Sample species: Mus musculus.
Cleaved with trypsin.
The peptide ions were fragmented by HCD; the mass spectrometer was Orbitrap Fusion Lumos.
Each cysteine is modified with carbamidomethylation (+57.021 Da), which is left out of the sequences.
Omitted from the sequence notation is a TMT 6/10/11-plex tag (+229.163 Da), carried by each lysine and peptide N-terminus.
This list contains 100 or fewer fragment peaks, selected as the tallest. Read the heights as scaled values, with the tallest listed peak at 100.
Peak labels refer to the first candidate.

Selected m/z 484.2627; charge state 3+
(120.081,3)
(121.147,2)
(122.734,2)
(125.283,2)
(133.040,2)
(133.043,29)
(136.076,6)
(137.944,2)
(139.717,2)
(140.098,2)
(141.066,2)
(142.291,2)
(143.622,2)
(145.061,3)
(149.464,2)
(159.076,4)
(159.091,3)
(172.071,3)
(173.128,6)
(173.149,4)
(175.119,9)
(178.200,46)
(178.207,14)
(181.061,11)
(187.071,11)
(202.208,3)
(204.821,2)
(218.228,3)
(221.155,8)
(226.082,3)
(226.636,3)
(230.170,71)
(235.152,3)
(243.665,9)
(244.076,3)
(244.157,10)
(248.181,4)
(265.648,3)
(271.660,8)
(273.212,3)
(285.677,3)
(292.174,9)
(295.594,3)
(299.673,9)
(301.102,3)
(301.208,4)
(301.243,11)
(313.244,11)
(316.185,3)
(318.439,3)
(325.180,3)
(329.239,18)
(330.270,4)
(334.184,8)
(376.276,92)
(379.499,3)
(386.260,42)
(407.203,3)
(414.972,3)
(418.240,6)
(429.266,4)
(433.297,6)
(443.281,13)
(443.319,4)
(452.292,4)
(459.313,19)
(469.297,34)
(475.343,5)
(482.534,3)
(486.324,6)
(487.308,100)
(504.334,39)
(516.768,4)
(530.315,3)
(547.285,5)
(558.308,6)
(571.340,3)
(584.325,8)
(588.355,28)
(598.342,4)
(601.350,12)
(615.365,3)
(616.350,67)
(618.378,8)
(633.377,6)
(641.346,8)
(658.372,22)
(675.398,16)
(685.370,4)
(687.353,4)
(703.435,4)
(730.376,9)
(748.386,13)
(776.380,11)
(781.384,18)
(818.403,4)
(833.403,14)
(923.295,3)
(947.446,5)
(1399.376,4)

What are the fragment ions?
376.276 y_1, 504.334 y_2, 618.378 y_3, 675.398 y_4, 329.239 b_1, 386.260 b_2, 487.308 b_3, 616.350 b_4, 776.380 b_5, 833.403 b_6, 947.446 b_7, 486.324 y_2-H2O, 244.157 y_2-NH3++, 601.350 y_3-NH3, 658.372 y_4-NH3, 818.403 y_5-NH3, 469.297 b_3-H2O, 598.342 b_4-H2O, 301.243 a_1, 459.313 a_3, 588.355 a_4, 748.386 a_5, 141.066 internal GT-H2O, 159.076 internal GT, 172.071 internal GN, 133.043 immonium C(cam), 230.170 whole tag

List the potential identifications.
VGTECGNQK - secure

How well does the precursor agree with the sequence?
Since the calculated m/z is 484.2623, the error works out to +0.8 ppm.

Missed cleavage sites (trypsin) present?
No.

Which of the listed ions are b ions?
b1, b2, b3, b4, b5, b6 and b7.

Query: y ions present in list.
y1, y2, y3 and y4.